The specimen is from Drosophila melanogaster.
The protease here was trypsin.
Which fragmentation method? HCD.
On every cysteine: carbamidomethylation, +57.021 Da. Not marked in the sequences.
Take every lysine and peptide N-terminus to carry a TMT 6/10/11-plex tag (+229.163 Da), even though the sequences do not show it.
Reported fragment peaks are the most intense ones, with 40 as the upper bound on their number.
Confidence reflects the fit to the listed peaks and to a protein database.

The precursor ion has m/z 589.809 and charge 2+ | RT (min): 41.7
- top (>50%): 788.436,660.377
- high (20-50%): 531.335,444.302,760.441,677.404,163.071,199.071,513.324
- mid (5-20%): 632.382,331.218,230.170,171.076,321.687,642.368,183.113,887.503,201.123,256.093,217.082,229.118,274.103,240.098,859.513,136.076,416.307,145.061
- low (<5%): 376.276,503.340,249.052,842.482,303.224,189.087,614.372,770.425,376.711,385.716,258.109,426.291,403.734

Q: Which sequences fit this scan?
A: TLSEQVESG - near certain

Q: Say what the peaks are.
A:
y2	163.071
b1	331.218
b2	444.302
b3	531.335
b4	660.377
b5	788.436
b6	887.503
y2-H2O	145.061
y3-H2O	274.103
b2-H2O	426.291
b3-H2O	513.324
b4-H2O	642.368
b5-H2O	770.425
a1	303.224
a2	416.307
a3	503.340
a4	632.382
a5	760.441
a6	859.513
int LS-H2O	183.113
int SE-CO	189.087
int SE-H2O	199.071
int LS	201.123
int SE	217.082
int VE	229.118
int EQ-H2O	240.098
int EQ	258.109
intact tag	230.170

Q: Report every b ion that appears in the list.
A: b1, b2, b3, b4, b5 and b6.

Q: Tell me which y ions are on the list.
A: y2.